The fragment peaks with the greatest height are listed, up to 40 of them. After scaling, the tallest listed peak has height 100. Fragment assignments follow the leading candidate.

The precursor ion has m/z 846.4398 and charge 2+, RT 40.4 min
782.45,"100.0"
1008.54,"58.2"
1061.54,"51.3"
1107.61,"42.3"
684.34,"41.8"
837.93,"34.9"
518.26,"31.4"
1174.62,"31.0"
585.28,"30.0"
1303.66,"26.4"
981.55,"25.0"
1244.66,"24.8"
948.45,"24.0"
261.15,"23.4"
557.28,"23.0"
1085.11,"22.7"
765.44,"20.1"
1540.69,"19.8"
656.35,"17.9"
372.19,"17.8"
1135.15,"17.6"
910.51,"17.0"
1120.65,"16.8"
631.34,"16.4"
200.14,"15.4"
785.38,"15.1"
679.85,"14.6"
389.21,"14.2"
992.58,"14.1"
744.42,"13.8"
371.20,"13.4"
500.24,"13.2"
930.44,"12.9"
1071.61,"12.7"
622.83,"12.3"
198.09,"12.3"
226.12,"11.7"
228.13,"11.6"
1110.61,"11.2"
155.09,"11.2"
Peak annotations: 261.15 is y2 +NK | 389.21 is y3 +Q | 518.26 is y4 +E | 631.34 is y5 +I | 744.42 is y6 +L | 1008.54 is y8 +TY | 1107.61 is y9 +V | 1244.66 is y10 +H | 622.83 is y10^2 | 679.85 is y11^2 +N | 585.28 is b5 | 684.34 is b6 +V | 785.38 is b7 +T | 948.45 is b8 +Y | 1061.54 is b9 +L | 1174.62 is b10 +I | 1303.66 is b11 +E | 372.19 is y3-17 | 500.24 is y4-18 | 930.44 is b8-18 | 557.28 is a5 | 656.35 is a6 | 837.93 is precursor-17^2 | 200.14 is internal-LN-28 | 228.13 is internal-LN
Match: YGLNHVTYLIEQNK
How sure: 0.99
Mods: none | Monoisotopic mass: 1690.8679 Da | Precursor error: -1.7 ppm | Measured neutral mass: 1690.865 Da

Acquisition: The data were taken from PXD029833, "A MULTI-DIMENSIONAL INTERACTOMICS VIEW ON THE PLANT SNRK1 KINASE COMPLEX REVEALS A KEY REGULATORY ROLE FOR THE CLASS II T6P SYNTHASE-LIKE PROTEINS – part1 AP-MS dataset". The analysed material came from Arabidopsis thaliana. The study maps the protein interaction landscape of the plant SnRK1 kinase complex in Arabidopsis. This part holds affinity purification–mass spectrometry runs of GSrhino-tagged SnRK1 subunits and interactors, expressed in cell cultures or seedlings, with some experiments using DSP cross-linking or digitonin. Digestion protease: trypsin.